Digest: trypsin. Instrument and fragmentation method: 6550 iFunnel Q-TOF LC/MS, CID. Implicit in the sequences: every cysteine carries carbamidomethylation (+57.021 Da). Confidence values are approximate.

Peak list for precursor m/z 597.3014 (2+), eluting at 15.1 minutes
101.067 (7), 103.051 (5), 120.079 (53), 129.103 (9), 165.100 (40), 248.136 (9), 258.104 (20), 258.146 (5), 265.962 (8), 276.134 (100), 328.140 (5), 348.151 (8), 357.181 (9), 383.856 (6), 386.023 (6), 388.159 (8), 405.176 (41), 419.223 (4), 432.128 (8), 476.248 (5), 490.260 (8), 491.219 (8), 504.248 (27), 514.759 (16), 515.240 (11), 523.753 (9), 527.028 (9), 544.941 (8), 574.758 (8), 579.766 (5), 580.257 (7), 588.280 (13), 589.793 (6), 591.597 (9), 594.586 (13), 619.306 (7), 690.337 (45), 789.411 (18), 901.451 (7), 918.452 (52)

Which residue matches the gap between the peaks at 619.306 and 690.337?
The distance between the peaks is 71.031, which fits the residue mass of alanine (A), 71.037.

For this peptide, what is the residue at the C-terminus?
Lysine, i.e. K.

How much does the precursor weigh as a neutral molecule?
By the relation M = (m/z − 1.00728) × 2, M is 1192.588 Da.

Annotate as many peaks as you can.
490.26	y4
619.31	y5 +E
690.34	y6 +A
789.41	y7 +V
918.45	y8 +E
523.75	y9^2 +Q
276.13	b2 +FQ
405.18	b3 +E
504.25	b4 +V
129.10	y1-18
258.15	y2-17
514.76	y9-18^2
515.24	y9-17^2
248.14	a2
476.25	a4
588.28	p-18^2
120.08	Imm-F

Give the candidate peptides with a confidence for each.
* FQEVAESQQK [probable]

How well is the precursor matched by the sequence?
Calc. m/z 597.2935, error +13.3 ppm.

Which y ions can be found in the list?
y4, y5, y6, y7, y8 and y9.

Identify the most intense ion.
The ion observed at m/z 276.134 is b2. It represents the first 2 residues (FQ), charge 1+.